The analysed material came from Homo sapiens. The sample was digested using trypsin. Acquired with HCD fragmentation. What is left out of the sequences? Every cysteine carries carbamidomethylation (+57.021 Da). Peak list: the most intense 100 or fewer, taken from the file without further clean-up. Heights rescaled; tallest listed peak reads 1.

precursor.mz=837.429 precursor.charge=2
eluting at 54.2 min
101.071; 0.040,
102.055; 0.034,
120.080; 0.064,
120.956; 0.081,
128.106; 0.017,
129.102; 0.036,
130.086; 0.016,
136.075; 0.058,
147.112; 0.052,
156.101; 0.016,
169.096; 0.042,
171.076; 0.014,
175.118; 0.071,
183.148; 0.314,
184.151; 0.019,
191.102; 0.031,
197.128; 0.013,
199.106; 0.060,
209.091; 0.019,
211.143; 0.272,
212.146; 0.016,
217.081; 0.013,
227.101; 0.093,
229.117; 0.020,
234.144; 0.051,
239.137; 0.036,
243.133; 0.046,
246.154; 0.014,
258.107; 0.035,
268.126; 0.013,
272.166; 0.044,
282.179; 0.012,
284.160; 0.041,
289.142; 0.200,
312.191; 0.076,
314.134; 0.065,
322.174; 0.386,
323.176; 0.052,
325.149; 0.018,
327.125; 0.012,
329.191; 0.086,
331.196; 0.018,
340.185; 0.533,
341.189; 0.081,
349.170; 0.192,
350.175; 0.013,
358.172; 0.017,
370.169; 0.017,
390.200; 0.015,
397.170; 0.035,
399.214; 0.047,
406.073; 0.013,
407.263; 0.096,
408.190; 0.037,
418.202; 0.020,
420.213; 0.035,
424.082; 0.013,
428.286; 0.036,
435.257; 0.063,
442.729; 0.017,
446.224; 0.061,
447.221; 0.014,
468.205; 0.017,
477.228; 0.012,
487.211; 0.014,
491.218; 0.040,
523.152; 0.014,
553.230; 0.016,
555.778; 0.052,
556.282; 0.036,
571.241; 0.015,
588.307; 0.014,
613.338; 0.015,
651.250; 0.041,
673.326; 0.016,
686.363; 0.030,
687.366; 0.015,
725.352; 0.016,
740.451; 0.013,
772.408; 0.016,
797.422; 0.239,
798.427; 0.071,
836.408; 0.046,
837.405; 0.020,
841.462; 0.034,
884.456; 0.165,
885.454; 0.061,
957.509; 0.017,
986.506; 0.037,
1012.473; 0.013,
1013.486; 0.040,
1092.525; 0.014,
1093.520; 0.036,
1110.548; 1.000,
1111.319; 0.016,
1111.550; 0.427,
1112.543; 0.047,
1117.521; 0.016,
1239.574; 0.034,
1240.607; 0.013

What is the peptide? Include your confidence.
{"(-17.03)-QLPLEPESPSGQVGPR": 0.99}

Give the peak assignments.
101.071: Imm-Q
102.055: Imm-E
175.118: y_1
197.128: a_2
314.134: int. PES
322.174: b_3
323.176: b_3 isotope
329.191: y_3
340.185: int. PLE
341.189: int. PLE isotope
370.169: int. PSGQ
399.214: y_8++
407.263: a_4
435.257: b_4
442.729: y_9++
555.778: y_11++
556.282: y_11++ isotope
613.338: y_6
797.422: y_8
798.427: y_8 isotope
884.456: y_9
885.454: y_9 isotope
1013.486: y_10
1093.520: y_11-NH3
1110.548: y_11
1111.550: y_11 isotope

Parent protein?
MAP7 domain-containing protein 1 (MAP7D1, Q3KQU3), residues 63 to 78.